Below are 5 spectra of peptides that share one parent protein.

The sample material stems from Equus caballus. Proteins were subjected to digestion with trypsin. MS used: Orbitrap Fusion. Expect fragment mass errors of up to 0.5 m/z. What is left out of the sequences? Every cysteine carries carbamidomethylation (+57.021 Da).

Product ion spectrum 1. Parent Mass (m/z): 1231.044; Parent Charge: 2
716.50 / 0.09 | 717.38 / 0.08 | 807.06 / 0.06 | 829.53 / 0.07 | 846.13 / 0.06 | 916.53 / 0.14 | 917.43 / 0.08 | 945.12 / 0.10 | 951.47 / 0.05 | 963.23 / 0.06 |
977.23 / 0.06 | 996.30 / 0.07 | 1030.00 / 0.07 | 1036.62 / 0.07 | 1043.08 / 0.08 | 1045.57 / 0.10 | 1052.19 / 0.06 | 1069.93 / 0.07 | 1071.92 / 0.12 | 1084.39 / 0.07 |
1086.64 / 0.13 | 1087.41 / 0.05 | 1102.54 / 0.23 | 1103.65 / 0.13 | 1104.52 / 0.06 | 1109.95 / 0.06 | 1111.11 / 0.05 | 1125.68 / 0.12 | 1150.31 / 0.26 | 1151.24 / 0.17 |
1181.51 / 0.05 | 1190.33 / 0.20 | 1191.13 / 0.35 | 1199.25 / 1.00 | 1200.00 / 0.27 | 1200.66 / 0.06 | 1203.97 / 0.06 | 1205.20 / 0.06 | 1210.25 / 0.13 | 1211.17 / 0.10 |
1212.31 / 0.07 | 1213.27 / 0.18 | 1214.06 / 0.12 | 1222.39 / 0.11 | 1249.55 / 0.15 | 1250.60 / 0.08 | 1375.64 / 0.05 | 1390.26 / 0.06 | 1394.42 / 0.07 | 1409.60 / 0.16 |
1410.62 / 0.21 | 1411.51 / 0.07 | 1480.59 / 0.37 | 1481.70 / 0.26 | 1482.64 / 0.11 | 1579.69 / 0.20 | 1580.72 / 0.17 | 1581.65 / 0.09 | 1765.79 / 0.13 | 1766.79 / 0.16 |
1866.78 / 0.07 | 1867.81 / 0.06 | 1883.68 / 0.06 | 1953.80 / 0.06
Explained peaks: 716.50 = y6, 829.53 = y7, 916.53 = y8, 1045.57 = y9, 1102.54 = y10, 1249.55 = y11, 1409.60 = y12, 1480.59 = y13, 1579.69 = y14, 1765.79 = y16, 1866.78 = y17, 1953.80 = y18, 1086.64 = y20++, 1052.19 = b10, 1212.31 = b11, 963.23 = b9-H2O, 917.43 = y8 iso1, 1103.65 = y10 iso1, 1250.60 = y11 iso1, 1481.70 = y13 iso1, 1580.72 = y14 iso1, 1766.79 = y16 iso1, 1867.81 = y17 iso1
Match: CEM[Oxidation]ASTGEVACFGESIHTAFLK 99%

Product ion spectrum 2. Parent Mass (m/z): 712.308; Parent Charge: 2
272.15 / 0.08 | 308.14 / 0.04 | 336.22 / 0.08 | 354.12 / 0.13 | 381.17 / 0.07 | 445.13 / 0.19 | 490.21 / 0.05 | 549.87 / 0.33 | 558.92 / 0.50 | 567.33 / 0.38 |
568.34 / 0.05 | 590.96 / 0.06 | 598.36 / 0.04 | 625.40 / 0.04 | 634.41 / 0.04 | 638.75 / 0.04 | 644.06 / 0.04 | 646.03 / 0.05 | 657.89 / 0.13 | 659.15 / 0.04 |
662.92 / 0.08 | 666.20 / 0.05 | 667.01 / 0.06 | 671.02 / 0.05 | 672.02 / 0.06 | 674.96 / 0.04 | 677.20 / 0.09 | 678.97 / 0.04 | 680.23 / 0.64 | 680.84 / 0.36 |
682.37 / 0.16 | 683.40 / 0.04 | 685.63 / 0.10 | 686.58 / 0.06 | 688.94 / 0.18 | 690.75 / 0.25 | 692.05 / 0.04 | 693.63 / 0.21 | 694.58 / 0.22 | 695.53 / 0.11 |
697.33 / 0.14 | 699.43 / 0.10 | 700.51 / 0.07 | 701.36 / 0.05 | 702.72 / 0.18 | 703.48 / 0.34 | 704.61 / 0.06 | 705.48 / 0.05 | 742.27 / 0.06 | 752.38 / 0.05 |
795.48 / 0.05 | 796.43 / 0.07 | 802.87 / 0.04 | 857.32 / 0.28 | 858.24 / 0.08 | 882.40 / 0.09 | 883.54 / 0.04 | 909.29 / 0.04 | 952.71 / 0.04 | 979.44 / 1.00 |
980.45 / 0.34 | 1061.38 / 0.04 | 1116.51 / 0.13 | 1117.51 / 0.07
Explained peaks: 567.33 = y5, 682.37 = y6, 795.48 = y7, 882.40 = y8, 979.44 = y9, 490.21 = y9++, 1116.51 = y10, 558.92 = y10++, 638.75 = y11++, 308.14 = b2, 445.13 = b3, 742.27 = b6, 857.32 = b7, 1061.38 = b9, 549.87 = y10-H2O++, 703.48 = precursor-H2O++, 568.34 = y5 iso1, 683.40 = y6 iso1, 858.24 = b7 iso1, 883.54 = y8 iso1, 980.45 = y9 iso1, 1117.51 = y10 iso1
Match: M[Oxidation]CHPSIDGFTSR 99%

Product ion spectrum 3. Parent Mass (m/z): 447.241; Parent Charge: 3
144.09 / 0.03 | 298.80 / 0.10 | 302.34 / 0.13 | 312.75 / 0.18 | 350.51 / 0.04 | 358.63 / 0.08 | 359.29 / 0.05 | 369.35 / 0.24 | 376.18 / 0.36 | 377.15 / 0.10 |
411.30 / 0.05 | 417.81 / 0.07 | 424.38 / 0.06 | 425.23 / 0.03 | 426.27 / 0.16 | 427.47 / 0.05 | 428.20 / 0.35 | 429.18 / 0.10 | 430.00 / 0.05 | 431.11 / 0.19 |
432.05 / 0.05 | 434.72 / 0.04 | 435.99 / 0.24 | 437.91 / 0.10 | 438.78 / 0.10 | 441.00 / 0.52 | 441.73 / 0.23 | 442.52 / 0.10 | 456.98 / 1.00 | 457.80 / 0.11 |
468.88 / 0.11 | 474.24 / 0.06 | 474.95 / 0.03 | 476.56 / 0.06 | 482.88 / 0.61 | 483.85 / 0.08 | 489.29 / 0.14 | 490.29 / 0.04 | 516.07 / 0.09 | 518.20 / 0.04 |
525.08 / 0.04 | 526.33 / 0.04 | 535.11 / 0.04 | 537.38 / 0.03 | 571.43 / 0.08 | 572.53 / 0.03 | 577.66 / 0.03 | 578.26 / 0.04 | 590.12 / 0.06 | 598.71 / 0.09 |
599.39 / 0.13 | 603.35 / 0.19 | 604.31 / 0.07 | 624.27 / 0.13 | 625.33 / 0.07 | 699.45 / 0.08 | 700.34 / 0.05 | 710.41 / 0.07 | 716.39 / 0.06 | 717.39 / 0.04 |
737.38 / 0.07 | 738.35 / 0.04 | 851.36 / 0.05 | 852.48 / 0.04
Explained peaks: 376.18 = y3, 489.29 = y4, 603.35 = y5, 302.34 = y5++, 716.39 = y6, 358.63 = y6++, 456.98 = y8++, 428.20 = b4, 624.27 = b6, 312.75 = b6++, 737.38 = b7, 369.35 = b7++, 851.36 = b8, 426.27 = b8++, 482.88 = b9++, 526.33 = b10++, 377.15 = y3 iso1, 429.18 = b4 iso1, 490.29 = y4 iso1, 604.31 = y5 iso1, 625.33 = b6 iso1, 738.35 = b7 iso1
Match: GQNQPVLNISNR 99%

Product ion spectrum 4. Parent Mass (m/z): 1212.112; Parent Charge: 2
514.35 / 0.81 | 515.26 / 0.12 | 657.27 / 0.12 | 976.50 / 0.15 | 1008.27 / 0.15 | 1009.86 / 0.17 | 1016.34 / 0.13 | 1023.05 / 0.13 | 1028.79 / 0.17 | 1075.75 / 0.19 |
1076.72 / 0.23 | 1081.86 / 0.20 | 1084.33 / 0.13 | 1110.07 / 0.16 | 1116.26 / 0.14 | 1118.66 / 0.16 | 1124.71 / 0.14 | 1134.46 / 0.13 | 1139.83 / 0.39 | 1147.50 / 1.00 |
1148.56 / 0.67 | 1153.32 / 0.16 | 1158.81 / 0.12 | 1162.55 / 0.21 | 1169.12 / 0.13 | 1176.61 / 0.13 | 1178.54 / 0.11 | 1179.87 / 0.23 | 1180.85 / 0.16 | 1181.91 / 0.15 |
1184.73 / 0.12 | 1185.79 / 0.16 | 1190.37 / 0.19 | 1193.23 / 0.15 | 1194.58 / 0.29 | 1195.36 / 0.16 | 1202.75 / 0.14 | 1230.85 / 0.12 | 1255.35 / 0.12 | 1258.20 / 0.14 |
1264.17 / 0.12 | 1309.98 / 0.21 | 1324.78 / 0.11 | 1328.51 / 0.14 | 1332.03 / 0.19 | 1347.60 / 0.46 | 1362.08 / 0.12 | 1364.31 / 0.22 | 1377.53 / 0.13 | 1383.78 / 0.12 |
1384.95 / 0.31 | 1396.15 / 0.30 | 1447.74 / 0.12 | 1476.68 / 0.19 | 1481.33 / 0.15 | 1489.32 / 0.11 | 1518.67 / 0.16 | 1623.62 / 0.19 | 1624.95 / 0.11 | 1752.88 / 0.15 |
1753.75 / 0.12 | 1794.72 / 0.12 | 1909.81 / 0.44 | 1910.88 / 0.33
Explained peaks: 514.35 = y4, 976.50 = y8, 1075.75 = y9, 1162.55 = y10, 1347.60 = y12, 1476.68 = y13, 1623.62 = y14, 1752.88 = y15, 1076.72 = b10, 1447.74 = b14, 1518.67 = b15, 1794.72 = b17, 1909.81 = b18, 515.26 = y4 iso1, 1753.75 = y15 iso1, 1910.88 = b18 iso1
Match: GTTLGKIEFEGQSVAFEDPNKR 99%

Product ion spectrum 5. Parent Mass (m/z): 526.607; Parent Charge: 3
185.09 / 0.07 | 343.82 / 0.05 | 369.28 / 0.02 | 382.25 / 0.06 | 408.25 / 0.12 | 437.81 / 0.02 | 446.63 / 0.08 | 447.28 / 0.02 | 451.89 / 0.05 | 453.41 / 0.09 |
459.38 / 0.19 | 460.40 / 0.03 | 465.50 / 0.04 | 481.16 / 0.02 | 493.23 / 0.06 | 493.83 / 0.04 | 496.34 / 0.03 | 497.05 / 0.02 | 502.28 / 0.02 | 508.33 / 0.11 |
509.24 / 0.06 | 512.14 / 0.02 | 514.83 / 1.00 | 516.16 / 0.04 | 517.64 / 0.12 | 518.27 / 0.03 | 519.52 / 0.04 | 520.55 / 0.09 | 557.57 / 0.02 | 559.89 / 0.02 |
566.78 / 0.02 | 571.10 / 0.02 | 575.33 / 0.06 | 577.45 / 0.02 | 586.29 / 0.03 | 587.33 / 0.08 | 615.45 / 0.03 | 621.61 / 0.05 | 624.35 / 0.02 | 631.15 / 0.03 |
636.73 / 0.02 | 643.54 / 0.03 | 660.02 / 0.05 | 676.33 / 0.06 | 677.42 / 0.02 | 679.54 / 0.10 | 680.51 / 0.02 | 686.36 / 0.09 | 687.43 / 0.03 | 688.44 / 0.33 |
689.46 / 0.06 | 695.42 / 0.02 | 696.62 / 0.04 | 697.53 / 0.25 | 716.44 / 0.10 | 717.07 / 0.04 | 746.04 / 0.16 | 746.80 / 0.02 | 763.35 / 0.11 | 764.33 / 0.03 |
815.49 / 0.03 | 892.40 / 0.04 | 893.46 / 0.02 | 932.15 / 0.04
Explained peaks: 575.33 = y5, 676.33 = y6, 763.35 = y7, 382.25 = y7++, 892.40 = y8, 446.63 = y8++, 496.34 = y9++, 697.53 = y13++, 185.09 = b2, 369.28 = b4, 587.33 = b6, 686.36 = b7, 343.82 = b7++, 815.49 = b8, 408.25 = b8++, 502.28 = b10++, 624.35 = b12++, 716.44 = b14++, 688.44 = y13-H2O++, 520.55 = precursor-H2O+++, 677.42 = y6 iso1, 687.43 = b7 iso1, 764.33 = y7 iso1, 893.46 = y8 iso1
Match: IAPSFAVESTEDALK 99%

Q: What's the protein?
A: Carbamoyl-phosphate synthase [ammonia], mitochondrial (CPS1, A0A5F5PLR6).